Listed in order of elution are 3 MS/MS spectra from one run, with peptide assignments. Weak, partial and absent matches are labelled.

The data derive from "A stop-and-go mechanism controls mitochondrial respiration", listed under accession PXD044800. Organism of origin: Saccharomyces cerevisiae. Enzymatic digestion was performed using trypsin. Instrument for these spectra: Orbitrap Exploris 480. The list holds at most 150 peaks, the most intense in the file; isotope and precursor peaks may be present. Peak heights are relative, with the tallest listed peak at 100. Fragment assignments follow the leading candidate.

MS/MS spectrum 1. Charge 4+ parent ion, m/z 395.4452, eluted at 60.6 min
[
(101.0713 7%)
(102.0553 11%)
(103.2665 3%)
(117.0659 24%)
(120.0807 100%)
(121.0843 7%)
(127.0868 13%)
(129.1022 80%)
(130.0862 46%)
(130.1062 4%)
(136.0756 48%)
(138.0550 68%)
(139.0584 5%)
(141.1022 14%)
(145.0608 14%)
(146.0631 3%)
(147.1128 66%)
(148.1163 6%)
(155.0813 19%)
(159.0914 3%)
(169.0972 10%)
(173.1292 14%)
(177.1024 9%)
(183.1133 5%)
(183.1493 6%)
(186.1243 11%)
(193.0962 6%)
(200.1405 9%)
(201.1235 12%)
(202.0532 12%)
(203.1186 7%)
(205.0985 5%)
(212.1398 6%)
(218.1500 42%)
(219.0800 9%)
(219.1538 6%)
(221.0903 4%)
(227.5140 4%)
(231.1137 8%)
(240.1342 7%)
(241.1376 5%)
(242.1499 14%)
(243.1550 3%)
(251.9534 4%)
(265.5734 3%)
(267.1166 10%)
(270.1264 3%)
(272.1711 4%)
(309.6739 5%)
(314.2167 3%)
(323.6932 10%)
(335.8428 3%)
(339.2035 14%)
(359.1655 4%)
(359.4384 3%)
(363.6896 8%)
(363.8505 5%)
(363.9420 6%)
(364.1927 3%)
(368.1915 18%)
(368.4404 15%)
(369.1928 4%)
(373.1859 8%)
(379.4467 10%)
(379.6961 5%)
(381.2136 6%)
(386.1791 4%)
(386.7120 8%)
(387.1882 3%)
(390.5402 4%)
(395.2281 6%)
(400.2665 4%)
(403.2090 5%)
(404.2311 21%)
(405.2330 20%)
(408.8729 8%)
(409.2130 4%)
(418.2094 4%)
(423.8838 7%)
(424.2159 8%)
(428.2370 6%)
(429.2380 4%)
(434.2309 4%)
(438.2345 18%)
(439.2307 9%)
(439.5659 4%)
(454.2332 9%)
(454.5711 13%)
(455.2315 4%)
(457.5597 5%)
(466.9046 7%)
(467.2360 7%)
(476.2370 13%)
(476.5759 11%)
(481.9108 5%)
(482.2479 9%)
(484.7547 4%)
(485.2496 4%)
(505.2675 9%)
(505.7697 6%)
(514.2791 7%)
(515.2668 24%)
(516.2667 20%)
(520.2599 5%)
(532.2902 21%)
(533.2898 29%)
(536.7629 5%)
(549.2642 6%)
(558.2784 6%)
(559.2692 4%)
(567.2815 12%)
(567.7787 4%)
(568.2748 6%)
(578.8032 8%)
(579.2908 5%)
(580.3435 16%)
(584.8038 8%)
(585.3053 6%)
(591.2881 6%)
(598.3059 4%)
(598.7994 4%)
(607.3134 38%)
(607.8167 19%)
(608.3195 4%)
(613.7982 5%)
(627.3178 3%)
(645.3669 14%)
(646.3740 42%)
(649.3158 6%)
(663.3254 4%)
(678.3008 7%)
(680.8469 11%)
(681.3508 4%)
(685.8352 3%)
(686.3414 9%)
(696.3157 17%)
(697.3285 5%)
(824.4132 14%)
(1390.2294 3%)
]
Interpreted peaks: 147.1128: y1, 218.1500: y2, 381.2136: y3, 438.2345: y4, 567.2815: y5, 696.3157: y6, 824.4132: y7, 505.2675: y8^2, 578.8032: y9^2, 607.3134: y10^2, 680.8469: y11^2, 454.2332: y11^3, 219.0800: b2, 129.1022: y1-H2O, 130.0862: y1-NH3, 200.1405: y2-H2O, 201.1235: y2-NH3, 549.2642: y5-H2O, 598.3059: y10-H2O^2, 598.7994: y10-NH3^2, 155.0813: b2-CH4SO, 379.4467: parent-CH4SO^4, 387.1882: internal-KEE, 102.0553: imm. E, 120.0807: imm. F, 136.0756: imm. Y, 121.0843: imm. F M+1, 130.1062: y1-H2O M+1, 148.1163: y1 M+1, 219.1538: y2 M+1, 379.6961: parent-CH4SO^4 M+1, 454.5711: y11^3 M+1, 505.7697: y8^2 M+1, 607.8167: y10^2 M+1, 608.3195: y10^2 M+2, 681.3508: y11^2 M+1
Top candidate: AM(+15.99)FGFK(+57.02)KEEGYAK (70%)
Neutral mass: 1577.752 Da

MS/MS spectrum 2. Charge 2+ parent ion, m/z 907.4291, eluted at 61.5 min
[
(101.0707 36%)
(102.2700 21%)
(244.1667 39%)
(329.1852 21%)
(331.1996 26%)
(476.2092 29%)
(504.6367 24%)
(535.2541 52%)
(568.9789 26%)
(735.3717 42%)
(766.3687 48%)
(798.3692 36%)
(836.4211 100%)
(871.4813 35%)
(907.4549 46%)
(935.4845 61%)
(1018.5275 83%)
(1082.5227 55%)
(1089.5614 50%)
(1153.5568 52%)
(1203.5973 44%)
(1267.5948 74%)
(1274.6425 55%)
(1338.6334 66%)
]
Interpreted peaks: 244.1667: y2, 331.1996: y3, 535.2541: y5, 735.3717: y7, 836.4211: y8, 935.4845: y9, 329.1852: b3, 798.3692: y15-H2O^2, 101.0707: imm. Q
Top candidate: VTQMANAM(+31.99)VTSLGM(+15.99)SPK (20%); or VTQM(+15.99)ANAM(+31.99)VTSLGMSPK (10%); or VTQM(+15.99)ANAMVTSLGM(+31.99)SPK (10%)
Neutral mass: 1812.844 Da

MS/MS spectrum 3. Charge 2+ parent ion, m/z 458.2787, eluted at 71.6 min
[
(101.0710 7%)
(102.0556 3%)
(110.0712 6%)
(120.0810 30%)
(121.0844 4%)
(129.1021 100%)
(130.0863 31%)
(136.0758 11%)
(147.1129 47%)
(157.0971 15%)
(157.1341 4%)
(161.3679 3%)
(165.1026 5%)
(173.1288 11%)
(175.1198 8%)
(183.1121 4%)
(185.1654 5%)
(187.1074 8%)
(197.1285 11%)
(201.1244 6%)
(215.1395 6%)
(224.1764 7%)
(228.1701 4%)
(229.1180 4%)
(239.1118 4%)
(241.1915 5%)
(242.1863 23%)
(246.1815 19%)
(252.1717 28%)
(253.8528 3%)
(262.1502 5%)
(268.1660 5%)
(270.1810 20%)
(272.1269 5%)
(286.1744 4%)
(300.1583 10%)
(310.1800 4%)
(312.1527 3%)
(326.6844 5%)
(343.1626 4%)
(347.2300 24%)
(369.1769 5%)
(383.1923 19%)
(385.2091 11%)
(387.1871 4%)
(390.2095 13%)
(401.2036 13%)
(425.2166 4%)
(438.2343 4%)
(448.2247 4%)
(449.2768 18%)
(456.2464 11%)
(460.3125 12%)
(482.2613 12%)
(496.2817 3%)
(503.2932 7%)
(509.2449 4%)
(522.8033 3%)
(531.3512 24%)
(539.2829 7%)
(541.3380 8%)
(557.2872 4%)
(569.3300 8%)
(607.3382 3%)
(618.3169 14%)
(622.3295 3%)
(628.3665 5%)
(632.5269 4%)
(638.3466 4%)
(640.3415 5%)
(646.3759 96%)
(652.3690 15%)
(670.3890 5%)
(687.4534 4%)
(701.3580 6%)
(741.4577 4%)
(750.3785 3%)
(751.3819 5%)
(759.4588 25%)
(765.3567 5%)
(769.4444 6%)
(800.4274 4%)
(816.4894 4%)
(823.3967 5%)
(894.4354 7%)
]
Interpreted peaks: 147.1129: y1, 246.1815: y2, 347.2300: y3, 460.3125: y4, 531.3512: y5, 646.3759: y6, 759.4588: y7, 157.0971: b1, 270.1810: b2, 385.2091: b3, 456.2464: b4, 569.3300: b5, 769.4444: b7, 130.0863: y1-NH3, 228.1701: y2-H2O, 628.3665: y6-H2O, 741.4577: y7-H2O, 252.1717: b2-H2O, 438.2343: b4-H2O, 652.3690: b6-H2O, 326.6844: b6-H2O^2, 129.1021: a1, 242.1863: a2, 541.3380: a5, 449.2768: parent-H2O^2, 173.1288: internal-TV-CO, 183.1121: internal-TV-H2O, 197.1285: internal-IT-H2O, 201.1244: internal-TV, 215.1395: internal-IT, 229.1180: internal-ID, 268.1660: internal-AIT-H2O, 286.1744: internal-AIT, 300.1583: internal-IDA, 401.2036: internal-DAIT
Top candidate: (+27.99)-KIDAITVK (90%)
Mass error: -0.9 ppm | Neutral mass: 914.543 Da